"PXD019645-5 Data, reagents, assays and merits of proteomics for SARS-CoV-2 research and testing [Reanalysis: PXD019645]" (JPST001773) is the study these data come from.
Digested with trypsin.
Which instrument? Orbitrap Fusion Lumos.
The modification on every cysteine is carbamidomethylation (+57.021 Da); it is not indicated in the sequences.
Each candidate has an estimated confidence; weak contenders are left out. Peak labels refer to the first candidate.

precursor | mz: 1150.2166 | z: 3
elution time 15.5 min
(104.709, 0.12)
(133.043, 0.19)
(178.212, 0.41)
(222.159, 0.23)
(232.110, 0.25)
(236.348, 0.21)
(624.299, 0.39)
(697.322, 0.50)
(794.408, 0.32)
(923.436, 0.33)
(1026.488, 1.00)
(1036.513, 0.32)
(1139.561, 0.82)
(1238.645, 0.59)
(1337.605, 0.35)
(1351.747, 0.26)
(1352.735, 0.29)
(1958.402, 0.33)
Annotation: 624.299 (y5), 794.408 (y7 +GL), 923.436 (y8 +E), 1036.513 (y9 +I), 697.322 (b6), 1026.488 (b9 +VTE), 1139.561 (b10 +L), 1238.645 (b11 +V), 1351.747 (b12 +L), 133.043 (Imm-C(cam))
Assignment: NRAPEEVTELVLDNCLCVNGEIEGLNDTFK
Certainty: good
Competing matches: none
Modifications: only the fixed ones
Calculated mass: 3447.6286 Da
Mass error: -0.2 ppm
Share of listed intensity explained: 68%
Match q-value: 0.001
Measured neutral mass: 3447.628 Da